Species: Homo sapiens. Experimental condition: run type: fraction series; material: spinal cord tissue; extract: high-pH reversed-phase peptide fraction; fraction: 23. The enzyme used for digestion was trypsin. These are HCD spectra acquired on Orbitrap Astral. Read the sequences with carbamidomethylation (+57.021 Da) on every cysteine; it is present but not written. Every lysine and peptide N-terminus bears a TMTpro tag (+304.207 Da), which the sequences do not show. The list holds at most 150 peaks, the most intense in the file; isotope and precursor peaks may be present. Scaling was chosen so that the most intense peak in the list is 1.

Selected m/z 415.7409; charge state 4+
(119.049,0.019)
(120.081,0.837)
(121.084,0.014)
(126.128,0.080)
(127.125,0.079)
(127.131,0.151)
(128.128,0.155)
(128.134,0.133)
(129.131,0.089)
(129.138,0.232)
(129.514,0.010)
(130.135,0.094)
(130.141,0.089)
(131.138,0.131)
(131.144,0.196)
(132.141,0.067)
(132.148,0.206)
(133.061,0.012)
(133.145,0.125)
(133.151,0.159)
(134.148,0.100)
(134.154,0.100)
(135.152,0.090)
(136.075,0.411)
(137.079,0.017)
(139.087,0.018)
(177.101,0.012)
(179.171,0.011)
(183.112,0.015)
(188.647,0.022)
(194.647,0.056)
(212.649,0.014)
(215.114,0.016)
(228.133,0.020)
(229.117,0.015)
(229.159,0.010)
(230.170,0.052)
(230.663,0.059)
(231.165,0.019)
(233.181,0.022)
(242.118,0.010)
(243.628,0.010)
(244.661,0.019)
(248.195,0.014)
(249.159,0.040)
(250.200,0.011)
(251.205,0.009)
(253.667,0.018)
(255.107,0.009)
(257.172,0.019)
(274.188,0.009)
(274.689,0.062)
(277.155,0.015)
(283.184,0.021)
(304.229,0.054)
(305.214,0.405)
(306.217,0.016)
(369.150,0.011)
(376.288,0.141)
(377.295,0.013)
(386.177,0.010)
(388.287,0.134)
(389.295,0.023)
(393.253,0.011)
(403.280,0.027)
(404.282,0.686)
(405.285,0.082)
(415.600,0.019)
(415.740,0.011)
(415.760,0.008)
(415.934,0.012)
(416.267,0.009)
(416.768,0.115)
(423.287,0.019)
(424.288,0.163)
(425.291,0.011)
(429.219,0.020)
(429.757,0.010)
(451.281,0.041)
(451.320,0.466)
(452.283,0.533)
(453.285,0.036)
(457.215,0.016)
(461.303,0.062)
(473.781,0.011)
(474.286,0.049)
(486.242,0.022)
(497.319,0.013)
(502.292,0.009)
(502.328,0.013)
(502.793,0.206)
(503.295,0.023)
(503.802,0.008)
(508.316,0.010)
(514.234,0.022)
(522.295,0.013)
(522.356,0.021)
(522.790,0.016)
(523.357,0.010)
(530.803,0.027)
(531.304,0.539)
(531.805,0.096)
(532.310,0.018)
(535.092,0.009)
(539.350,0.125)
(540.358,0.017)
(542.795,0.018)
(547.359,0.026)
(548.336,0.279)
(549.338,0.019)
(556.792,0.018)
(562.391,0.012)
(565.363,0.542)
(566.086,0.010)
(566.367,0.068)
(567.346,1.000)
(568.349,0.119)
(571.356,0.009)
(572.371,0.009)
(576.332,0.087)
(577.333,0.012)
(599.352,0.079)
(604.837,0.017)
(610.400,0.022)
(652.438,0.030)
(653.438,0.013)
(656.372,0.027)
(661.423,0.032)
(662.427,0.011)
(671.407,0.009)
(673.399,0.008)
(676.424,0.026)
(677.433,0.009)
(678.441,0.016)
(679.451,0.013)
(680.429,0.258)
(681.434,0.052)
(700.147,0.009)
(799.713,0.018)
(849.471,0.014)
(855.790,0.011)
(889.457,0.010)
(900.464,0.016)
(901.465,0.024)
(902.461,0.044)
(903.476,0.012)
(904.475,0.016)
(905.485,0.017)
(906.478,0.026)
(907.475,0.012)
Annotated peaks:
y1: 451.320
y2^2: 274.689
y4: 676.424
y6^2: 474.286
y7^2: 502.793
y8^2: 531.304
y9^2: 604.837
b1: 452.283
b2: 599.352
b3: 656.372
b8^2: 556.792
y8-H2O^2: 522.295
y8-NH3^2: 522.790
a1: 424.288
a2: 571.356
p^4: 415.740
GGDR internal: 386.177
F immonium: 120.081
whole tag: 305.214
tag reporter: 126.128
tag reporter: 127.125
tag reporter: 127.131
tag reporter: 128.128
tag reporter: 128.134
tag reporter: 129.131
tag reporter: 129.138
tag reporter: 130.135
tag reporter: 130.141
tag reporter: 131.138
tag reporter: 131.144
tag reporter: 132.141
tag reporter: 132.148
tag reporter: 133.145
tag reporter: 133.151
tag reporter: 134.148
tag reporter: 134.154
tag reporter: 135.152
F immonium isotope: 121.084
whole tag isotope: 306.217
a1 isotope: 425.291
b1 isotope: 453.285
y7^2 isotope: 503.295
y8^2 isotope: 531.805
y8^2 2nd isotope: 532.310
y4 isotope: 677.433
Peptide matches:
  FFGGDRGAPK (99%)
Error: -2.7 ppm | Matched intensity: 51% | Cleavages seen: 7 of 9 | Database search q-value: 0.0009 | From protein: Myelin basic protein (MBP, P02686) | Location: 178-187 | Order not fixed by the main ion series: D5-R6, G7-A8